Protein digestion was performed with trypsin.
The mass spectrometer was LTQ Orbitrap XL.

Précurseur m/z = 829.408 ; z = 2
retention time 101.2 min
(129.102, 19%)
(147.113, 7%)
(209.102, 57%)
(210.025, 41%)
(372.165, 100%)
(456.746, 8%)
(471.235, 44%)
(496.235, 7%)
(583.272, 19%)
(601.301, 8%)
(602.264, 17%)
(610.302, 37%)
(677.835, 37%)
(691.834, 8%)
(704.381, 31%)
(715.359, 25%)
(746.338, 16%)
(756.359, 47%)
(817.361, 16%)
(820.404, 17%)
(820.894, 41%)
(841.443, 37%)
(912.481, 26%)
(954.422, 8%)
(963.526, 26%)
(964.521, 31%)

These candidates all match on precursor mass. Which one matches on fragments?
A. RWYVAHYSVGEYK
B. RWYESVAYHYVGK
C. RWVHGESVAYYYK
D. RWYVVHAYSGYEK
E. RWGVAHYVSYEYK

(D)
Ion matches (b and y): 4 for A, 2 for B, 2 for C, 13 for D and 3 for E.

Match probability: 99%
Peaks accounted for: 372.165 = int(HAY), 209.102 = int(HA), 756.359 = b12++, 471.235 = int(VHAY), 820.894 = p-NH3++, 841.443 = b6+, 610.302 = b10++, 704.381 = b5+, 912.481 = b7+, 129.102 = y1-H2O+, 583.272 = y5+, 820.404 = p-H2O++, 746.338 = y6+, 817.361 = y7+, 601.301 = b10-H2O++, 691.834 = b11++, 456.746 = b7++, 954.422 = y8+, 147.113 = y1+, 496.235 = y4+